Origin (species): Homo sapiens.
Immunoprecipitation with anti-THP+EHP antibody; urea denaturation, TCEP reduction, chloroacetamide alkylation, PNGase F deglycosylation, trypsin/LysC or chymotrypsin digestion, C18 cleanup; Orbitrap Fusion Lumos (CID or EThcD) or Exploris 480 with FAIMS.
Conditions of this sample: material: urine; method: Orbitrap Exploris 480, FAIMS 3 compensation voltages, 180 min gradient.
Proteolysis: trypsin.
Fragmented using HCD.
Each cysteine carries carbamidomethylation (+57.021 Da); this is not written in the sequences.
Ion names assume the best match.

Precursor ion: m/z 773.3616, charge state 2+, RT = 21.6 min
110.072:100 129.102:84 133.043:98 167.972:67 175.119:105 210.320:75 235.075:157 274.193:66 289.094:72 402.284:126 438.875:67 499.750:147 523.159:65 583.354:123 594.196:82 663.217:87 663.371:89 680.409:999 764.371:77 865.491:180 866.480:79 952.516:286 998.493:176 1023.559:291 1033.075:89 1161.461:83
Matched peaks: immonium C(cam) at 133.043, y1 at 175.119, b2 at 235.075, int CQ at 289.094, b4 at 523.159, y5 at 583.354, b5 at 594.196, b6-H2O at 663.217, y6-NH3 at 663.371, y6 at 680.409, y8 at 865.491, y9 at 952.516, y10 at 1023.559
Likeliest peptide: M[Oxidation]SCQASGQPPPTIR
Confidence: secure
Calculated monoisotopic mass: 1544.7075 Da | Precursor error: +0.7 ppm | Cleavages seen: 7 of 13 | Protein match: Roundabout homolog 4 (ROBO4, Q8WZ75) | Organism: Homo sapiens